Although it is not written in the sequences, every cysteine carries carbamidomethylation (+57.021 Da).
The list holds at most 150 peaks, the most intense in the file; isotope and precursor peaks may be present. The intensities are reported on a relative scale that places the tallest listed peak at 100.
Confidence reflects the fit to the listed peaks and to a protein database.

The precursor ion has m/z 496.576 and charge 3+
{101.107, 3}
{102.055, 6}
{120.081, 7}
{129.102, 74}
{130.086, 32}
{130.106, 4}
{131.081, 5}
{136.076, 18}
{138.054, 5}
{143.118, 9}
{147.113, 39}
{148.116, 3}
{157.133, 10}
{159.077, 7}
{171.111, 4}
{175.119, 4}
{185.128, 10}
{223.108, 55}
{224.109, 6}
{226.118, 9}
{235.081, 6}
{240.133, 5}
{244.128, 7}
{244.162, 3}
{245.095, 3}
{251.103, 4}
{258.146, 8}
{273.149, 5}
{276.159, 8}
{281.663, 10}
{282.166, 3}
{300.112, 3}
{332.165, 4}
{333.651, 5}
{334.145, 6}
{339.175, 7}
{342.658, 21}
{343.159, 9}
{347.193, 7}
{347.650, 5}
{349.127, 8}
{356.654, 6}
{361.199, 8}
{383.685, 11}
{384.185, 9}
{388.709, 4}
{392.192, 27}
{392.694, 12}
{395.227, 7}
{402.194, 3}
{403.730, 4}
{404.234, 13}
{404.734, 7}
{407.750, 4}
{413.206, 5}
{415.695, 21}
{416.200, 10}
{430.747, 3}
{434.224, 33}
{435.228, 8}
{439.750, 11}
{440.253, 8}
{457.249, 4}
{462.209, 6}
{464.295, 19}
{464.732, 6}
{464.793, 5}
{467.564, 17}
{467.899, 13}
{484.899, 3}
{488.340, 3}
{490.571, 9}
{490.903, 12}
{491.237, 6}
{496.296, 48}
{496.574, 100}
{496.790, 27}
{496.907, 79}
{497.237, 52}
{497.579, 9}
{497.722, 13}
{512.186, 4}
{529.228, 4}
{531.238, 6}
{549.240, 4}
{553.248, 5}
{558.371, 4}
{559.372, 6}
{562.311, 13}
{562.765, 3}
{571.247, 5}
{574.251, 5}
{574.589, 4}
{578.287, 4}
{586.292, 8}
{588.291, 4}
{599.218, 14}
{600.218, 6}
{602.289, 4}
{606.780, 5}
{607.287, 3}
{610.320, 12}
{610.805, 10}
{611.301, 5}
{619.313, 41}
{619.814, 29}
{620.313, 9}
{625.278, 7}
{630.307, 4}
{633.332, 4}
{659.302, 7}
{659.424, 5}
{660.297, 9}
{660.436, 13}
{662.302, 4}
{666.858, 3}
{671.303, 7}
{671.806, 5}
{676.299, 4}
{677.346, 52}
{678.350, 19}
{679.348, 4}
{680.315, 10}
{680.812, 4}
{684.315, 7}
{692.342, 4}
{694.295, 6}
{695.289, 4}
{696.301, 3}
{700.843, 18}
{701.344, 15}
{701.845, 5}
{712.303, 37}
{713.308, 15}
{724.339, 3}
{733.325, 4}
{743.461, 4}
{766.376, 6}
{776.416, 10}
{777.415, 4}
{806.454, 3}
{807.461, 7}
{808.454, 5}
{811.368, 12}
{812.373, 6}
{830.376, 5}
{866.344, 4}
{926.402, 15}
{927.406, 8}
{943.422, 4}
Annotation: imm(K) = 101.107 | imm(E) = 102.055 | y1-18 = 129.102 | y1-17 = 130.086 | y1-18 13C = 130.106 | internal SA-28 = 131.081 | imm(Y) = 136.076 | y1 = 147.113 | y1 13C = 148.116 | internal SA = 159.077 | a2 = 223.108 | a2 13C = 224.109 | internal D[Dehydrated]H = 235.081 | internal DK = 244.128 | b2 = 251.103 | y2-18 = 258.146 | y5-17^2+ = 273.149 | y2 = 276.159 | y5^2+ = 281.663 | y5^2+ 13C = 282.166 | b5^2+ = 300.112 | y6^2+ = 339.175 | y3 = 347.193 | b6-18^2+ = 347.650 | internal D[Dehydrated]HN = 349.127 | b6^2+ = 356.654 | y7^2+ = 388.709 | y4 = 434.224 | y4 13C = 435.228 | internal D[Dehydrated]HNL = 462.209 | y12^3+ = 467.564 | y12^3+ 13C = 467.899 | parent-18^3+ = 490.571 | parent-17^3+ = 490.903 | parent-17^3+ 13C = 491.237 | parent^3+ = 496.574 | parent^3+ 13C = 496.907 | parent^3+ 13C2 = 497.237 | internal YD[Dehydrated]HN = 512.186 | y5 = 562.311 | b5 = 599.218 | b5 13C = 600.218 | b11^2+ = 606.780 | b11^2+ 13C = 607.287 | y11-17^2+ = 610.805 | y11^2+ = 619.313 | y11^2+ 13C = 619.814 | y11^2+ 13C2 = 620.313 | b12-18^2+ = 662.302 | b12^2+ = 671.303 | b12^2+ 13C = 671.806 | y6 = 677.346 | y6 13C = 678.350 | y6 13C2 = 679.348 | b6-18 = 694.295 | b6-17 = 695.289 | y12^2+ = 700.843 | y12^2+ 13C = 701.344 | y12^2+ 13C2 = 701.845 | b6 = 712.303 | b6 13C = 713.308 | y7 = 776.416 | y7 13C = 777.415 | b7 = 811.368 | b7 13C = 812.373 | b8 = 926.402 | b8 13C = 927.406
Best hit: SYD[Dehydrated]HNLVDKSAEK (0.85)
Modified residues: dehydration on D3
Bond coverage: 10 of 12
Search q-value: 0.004
From protein: Small ribosomal subunit protein uS10 (rpsJ, Q8A475)
Position in protein: 11-23
Measured neutral mass: 1486.706 Da
Residues the ladder does not order: D3-N5

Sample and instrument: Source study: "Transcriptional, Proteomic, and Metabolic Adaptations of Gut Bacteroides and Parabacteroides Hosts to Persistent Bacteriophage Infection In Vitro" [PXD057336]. Proteolytic enzyme: trypsin. Spectra from Orbitrap Exploris 480, fragmentation method HCD.